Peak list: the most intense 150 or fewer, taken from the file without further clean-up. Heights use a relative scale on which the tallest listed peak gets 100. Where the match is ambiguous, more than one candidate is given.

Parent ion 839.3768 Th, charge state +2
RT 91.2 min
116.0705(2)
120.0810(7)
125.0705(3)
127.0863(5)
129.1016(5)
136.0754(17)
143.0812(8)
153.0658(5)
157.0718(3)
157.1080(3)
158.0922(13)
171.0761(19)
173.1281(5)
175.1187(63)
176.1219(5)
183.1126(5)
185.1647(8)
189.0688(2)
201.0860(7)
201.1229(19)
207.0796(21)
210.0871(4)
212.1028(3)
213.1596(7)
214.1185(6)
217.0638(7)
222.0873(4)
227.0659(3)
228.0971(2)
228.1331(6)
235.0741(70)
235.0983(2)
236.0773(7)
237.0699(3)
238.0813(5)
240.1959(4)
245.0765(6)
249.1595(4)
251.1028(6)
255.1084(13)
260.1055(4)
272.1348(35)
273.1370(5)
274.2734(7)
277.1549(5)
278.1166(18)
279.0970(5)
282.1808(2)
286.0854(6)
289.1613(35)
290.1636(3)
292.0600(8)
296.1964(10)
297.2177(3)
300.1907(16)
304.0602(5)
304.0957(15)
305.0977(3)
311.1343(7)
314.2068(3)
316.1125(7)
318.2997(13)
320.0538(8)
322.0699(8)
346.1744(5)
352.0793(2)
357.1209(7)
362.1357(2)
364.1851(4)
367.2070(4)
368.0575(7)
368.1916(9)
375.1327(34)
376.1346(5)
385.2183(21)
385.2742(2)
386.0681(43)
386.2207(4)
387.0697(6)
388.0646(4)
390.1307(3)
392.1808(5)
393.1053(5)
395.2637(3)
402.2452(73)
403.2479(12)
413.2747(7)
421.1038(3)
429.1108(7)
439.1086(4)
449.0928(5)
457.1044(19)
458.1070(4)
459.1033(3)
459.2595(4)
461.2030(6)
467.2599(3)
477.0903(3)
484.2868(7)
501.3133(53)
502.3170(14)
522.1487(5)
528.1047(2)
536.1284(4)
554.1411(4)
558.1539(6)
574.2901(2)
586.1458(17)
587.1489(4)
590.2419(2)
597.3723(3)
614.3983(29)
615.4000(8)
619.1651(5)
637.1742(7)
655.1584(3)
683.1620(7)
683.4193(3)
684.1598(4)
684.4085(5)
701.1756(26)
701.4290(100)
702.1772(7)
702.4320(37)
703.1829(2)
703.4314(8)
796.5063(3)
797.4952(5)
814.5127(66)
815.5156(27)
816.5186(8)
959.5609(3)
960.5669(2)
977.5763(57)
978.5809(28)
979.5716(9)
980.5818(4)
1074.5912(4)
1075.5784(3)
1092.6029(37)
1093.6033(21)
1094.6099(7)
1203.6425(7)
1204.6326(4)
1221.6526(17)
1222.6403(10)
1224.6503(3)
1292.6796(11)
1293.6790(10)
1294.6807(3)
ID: M[+15.9949]SC[+47.9847]AEDYLSLVLNR
ID confidence: probable, 90%
PTMs: oxidation on M1 and trioxidation on C3
Calculated mass: 1676.7386 Da
Precursor error: +0.3 ppm
Source protein: Albumin (ALB, A0A6I9IHM8)
Position in protein: 469-482
Measured neutral mass: 1676.739 Da
Order taken from the database: M1-S2
Labelled peaks: 175.1187 -> y1 | 289.1613 -> y2 | 402.2452 -> y3 | 501.3133 -> y4 | 614.3983 -> y5 | 701.4290 -> y6 | 814.5127 -> y7 | 977.5763 -> y8 | 1092.6029 -> y9 | 1221.6526 -> y10 | 1292.6796 -> y11 | 235.0741 -> b2 | 386.0681 -> b3 | 457.1044 -> b4 | 586.1458 -> b5 | 701.1756 -> b6 | 157.1080 -> y1-H2O | 158.0922 -> y1-NH3 | 272.1348 -> y2-NH3 | 385.2183 -> y3-NH3 | 484.2868 -> y4-NH3 | 597.3723 -> y5-NH3 | 683.4193 -> y6-H2O | 684.4085 -> y6-NH3 | 796.5063 -> y7-H2O | 959.5609 -> y8-H2O | 1074.5912 -> y9-H2O | 1075.5784 -> y9-NH3 | 1203.6425 -> y10-H2O | 171.0761 -> b2-CH4SO | 217.0638 -> b2-H2O | 322.0699 -> b3-CH4SO | 368.0575 -> b3-H2O | 393.1053 -> b4-CH4SO | 522.1487 -> b5-CH4SO | 637.1742 -> b6-CH4SO | 683.1620 -> b6-H2O | 207.0796 -> a2 | 429.1108 -> a4 | 558.1539 -> a5 | 173.1281 -> internal-LS-CO | 183.1126 -> internal-LS-H2O | 185.1647 -> internal-LV-CO | 201.0860 -> internal-AE | 201.1229 -> internal-LS | 213.1596 -> internal-LV | 227.0659 -> internal-ED-H2O | 228.1331 -> internal-LN | 245.0765 -> internal-ED | 249.1595 -> internal-YL-CO | 251.1028 -> internal-DY-CO | 277.1549 -> internal-YL | 279.0970 -> internal-DY | 282.1808 -> internal-SLV-H2O | 296.1964 -> internal-LSL-H2O | 300.1907 -> internal-SLV | 314.2068 -> internal-LSL | 316.1125 -> internal-AED | 346.1744 -> internal-YLS-H2O | 352.0793 -> internal-C[+47.9847]AE | 364.1851 -> internal-YLS | 392.1808 -> internal-DYL | 413.2747 -> internal-LSLV | 439.1086 -> internal-SC[+47.9847]AE | 136.0754 -> Imm-Y | 176.1219 -> y1 M+1 | 236.0773 -> b2 M+1 | 273.1370 -> y2-NH3 M+1 | 290.1636 -> y2 M+1 | 386.2207 -> y3-NH3 M+1 | 387.0697 -> b3 M+1 | 403.2479 -> y3 M+1 | 458.1070 -> b4 M+1 | 502.3170 -> y4 M+1 | 587.1489 -> b5 M+1 | 615.4000 -> y5 M+1 | 684.1598 -> b6-H2O M+1 | 702.1772 -> b6 M+1 | 702.4320 -> y6 M+1 | 703.1829 -> b6 M+2 | 703.4314 -> y6 M+2 | 815.5156 -> y7 M+1 | 816.5186 -> y7 M+2 | 960.5669 -> y8-H2O M+1 | 978.5809 -> y8 M+1 | 1093.6033 -> y9 M+1 | 1094.6099 -> y9 M+2 | 1293.6790 -> y11 M+1 | 1294.6807 -> y11 M+2

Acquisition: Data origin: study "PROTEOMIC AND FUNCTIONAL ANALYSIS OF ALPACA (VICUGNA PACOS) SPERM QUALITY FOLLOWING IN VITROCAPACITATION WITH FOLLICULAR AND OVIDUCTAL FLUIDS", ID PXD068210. Material from Vicugna pacos was analysed. Fluids centrifuged and filtered; 20 µg protein run into 10% SDS-PAGE, Coomassie stained, lane excised, reduced, alkylated, trypsin in-gel digested, Zip-Tip C18 desalted; nanoLC (EASY-nLC 1000) on Q Exactive, data-dependent MS/MS. Sample details: material: follicular fluid; time: preovulatory (7-9 mm follicles). Enzyme: trypsin. Mass spectrometer Q Exactive, fragmentation HCD.